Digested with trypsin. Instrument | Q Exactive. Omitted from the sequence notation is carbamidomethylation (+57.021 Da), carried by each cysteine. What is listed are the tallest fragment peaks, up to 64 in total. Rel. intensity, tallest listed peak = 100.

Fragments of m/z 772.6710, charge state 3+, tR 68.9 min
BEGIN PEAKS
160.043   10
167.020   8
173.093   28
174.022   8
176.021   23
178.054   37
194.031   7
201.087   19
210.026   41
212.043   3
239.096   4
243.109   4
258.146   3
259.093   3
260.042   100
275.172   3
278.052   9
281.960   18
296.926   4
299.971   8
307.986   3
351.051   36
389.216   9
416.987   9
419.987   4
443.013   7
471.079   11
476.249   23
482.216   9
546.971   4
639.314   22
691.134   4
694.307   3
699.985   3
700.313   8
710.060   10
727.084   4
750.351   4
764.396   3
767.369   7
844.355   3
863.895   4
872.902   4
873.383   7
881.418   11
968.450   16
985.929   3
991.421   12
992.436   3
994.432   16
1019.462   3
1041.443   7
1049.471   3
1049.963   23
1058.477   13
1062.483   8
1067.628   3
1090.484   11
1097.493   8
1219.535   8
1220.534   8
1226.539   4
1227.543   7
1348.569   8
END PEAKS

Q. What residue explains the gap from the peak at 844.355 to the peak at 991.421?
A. The separation is 147.066, consistent with phenylalanine (F) at residue mass 147.068.

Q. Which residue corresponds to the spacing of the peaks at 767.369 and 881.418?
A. Delta = 114.049; match: asparagine (N) (residue mass 114.043).

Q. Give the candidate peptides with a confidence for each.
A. AEQDEDRFVEESNQYSNQK
ID confidence: 0.99
Other candidates: none

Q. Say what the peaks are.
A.
mz,ion
173.093,a2
201.087,b2
258.146,y2-NH3
275.172,y2
389.216,y3
476.249,y4
639.314,y5
750.351,y6-NH3
767.369,y6
844.355,b7
863.895,y14-NH3 2+
881.418,y7
968.450,y8
985.929,y16-NH3 2+
991.421,b8
994.432,y16 2+
1049.471,y17-H2O 2+
1049.963,y17-NH3 2+
1058.477,y17 2+
1090.484,b9
1097.493,y9
1219.535,b10
1220.534,b10 isotope
1226.539,y10
1348.569,b11

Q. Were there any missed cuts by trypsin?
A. n = 1; after R7.

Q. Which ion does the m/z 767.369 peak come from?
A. m/z: 767.369 | Ion: y6 | Description: the last 6 residues (QYSNQK), charge 1+

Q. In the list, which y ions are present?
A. y2, y3, y4, y5, y6, y7, y8, y9, y10, y16 and y17.

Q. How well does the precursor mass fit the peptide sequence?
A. Against the calculated m/z of 772.6719, the error is -1.1 ppm.